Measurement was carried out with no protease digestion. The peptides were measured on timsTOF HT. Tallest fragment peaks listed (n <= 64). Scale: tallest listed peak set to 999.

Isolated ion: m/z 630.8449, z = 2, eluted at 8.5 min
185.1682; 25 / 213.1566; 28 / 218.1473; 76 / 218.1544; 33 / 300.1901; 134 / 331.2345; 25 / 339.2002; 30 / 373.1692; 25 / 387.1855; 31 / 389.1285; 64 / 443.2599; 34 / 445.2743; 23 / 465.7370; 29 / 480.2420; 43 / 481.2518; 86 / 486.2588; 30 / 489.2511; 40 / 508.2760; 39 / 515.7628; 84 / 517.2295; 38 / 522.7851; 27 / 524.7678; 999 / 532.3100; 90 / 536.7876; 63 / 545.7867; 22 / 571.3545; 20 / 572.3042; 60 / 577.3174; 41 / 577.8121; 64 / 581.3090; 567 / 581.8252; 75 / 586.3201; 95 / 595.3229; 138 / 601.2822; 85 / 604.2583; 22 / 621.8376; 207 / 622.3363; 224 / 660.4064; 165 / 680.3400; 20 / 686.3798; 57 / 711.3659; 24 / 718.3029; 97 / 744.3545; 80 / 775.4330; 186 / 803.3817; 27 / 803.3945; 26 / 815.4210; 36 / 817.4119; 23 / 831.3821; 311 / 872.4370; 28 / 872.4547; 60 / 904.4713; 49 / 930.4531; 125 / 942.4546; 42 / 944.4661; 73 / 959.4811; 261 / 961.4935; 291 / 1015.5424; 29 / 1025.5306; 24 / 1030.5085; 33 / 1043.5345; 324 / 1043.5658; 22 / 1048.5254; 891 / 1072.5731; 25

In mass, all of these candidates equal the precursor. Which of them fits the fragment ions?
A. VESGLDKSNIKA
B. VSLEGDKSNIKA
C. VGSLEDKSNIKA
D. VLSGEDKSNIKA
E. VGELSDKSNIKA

D.

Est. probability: 99%
Matched peaks: y2 at 218.1473, y3 at 331.2345, y4 at 445.2743, y5 at 532.3100, y6 at 660.4064, y7 at 775.4330, y8 at 904.4713, y9 at 961.4935, y9++ at 481.2518, y10 at 1048.5254, y10++ at 524.7678, y11++ at 581.3090, b2 at 213.1566, b3 at 300.1901, b5 at 486.2588, b6 at 601.2822, b9 at 930.4531, b9++ at 465.7370, b10 at 1043.5345, b11++ at 586.3201, y9-NH3 at 944.4661, y10-H2O at 1030.5085, y10-H2O++ at 515.7628, y11-H2O++ at 572.3042, b4-H2O at 339.2002, b7-H2O at 711.3659, b10-H2O at 1025.5306, b11-H2O++ at 577.3174, b11-NH3++ at 577.8121, a2 at 185.1682, a10 at 1015.5424, precursor-H2O++ at 621.8376, precursor-NH3++ at 622.3363, int. EDK at 373.1692, int. LSGE at 387.1855, int. SGED at 389.1285, int. KSNI at 443.2599